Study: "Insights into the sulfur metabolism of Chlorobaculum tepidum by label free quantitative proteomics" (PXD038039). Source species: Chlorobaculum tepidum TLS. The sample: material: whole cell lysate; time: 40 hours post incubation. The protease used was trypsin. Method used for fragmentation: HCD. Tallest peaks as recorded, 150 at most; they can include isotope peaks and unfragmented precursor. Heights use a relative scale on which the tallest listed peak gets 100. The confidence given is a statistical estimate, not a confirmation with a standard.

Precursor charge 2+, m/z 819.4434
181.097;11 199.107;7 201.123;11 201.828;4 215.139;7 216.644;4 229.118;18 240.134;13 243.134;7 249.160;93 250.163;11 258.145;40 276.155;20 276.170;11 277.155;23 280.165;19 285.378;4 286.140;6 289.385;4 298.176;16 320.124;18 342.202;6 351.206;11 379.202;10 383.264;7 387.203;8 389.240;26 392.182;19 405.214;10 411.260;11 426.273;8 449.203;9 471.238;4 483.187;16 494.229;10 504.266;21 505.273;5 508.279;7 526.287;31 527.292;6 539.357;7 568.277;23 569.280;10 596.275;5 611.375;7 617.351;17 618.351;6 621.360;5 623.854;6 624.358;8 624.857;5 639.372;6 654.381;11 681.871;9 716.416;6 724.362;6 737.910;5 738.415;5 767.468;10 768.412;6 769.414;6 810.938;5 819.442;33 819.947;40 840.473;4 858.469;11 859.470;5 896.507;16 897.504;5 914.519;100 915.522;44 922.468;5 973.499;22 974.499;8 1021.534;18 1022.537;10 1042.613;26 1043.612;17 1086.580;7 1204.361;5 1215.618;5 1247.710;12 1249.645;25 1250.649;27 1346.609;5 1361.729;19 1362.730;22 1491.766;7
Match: YLDGFKPTVIDLEK
Estimated confidence: almost certain, 99%
Not ruled out: none close
Modified residues: none | Elemental formula: C77H120N16O23 | Calculated mass: 1636.8712 Da | Error: +0.6 ppm | Intensity explained: 79% | Bond coverage: 12 of 13 | Protein: Alpha oxoglutarate ferredoxin oxidoreductase, beta subunit (CT0162, Q8KG08) | Peptide ends: one end was not made by the enzyme
What each peak is: 276.155: y2; 389.240: y3; 504.266: y4; 617.351: y5; 716.416: y6; 914.519: y8; 1042.613: y9; 623.854: y11 2+; 1361.729: y12; 737.910: y13 2+; 277.155: b2; 392.182: b3; 449.203: b4; 596.275: b5; 724.362: b6; 922.468: b8; 1021.534: b9; 1249.645: b11; 1362.730: b12; 681.871: b12 2+; 1491.766: b13; 258.145: y2-H2O; 896.507: y8-H2O; 249.160: a2; 568.277: a5; 819.442: precursor 2+; 181.097: int(PT-H2O); 199.107: int(PT); 201.123: int(TV); 215.139: int(LE-CO); 229.118: int(LD); 243.134: int(LE); 276.170: int(FK); 280.165: int(PTV-H2O); 286.140: int(LDG); 298.176: int(PTV); 320.124: int(DGF); 342.202: int(IDL); 411.260: int(PTVI); 426.273: int(KPTV); 526.287: int(PTVID); 639.372: int(PTVIDL); 250.163: a2 13C; 505.273: y4 13C; 527.292: int(PTVID) 13C; 569.280: a5 13C; 618.351: y5 13C; 624.358: y11 2+ 13C; 624.857: y11 2+ 13C2; 738.415: y13 2+ 13C; 819.947: precursor 2+ 13C; 897.504: y8-H2O 13C; 915.522: y8 13C; 1022.537: b9 13C; 1043.612: y9 13C; 1250.649: b11 13C